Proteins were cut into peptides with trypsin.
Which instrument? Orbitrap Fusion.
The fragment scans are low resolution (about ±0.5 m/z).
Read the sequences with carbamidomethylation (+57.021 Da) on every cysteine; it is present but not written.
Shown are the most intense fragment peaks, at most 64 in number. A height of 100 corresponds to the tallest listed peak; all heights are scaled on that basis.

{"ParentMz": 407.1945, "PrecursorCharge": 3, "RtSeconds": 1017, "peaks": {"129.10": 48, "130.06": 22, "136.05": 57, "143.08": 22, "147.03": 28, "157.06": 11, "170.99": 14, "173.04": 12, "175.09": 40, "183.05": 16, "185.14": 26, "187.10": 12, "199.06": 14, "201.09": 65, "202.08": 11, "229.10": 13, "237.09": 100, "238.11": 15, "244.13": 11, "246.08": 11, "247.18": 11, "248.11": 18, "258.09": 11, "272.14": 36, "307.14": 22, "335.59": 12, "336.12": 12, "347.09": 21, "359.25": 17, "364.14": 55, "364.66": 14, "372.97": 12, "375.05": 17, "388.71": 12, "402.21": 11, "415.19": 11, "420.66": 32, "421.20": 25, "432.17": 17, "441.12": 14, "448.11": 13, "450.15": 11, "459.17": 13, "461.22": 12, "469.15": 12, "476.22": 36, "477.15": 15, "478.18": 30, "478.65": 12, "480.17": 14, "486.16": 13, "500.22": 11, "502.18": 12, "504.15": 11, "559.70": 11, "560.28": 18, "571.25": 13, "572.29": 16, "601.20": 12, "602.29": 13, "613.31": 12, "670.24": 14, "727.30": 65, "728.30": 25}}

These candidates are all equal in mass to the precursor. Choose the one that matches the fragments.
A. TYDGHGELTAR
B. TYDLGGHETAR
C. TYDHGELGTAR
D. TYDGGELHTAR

B, that is, TYDLGGHETAR.

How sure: 99%
Matched peaks: 175.09: y1 | 246.08: y2 | 347.09: y3 | 476.22: y4 | 613.31: y5 | 307.14: y5 2+ | 670.24: y6 | 335.59: y6 2+ | 727.30: y7 | 364.14: y7 2+ | 420.66: y8 2+ | 478.18: y9 2+ | 559.70: y10 2+ | 372.97: b7 2+ | 237.09: a2 | 136.05: Y immonium | 477.15: y4 iso1 | 728.30: y7 iso1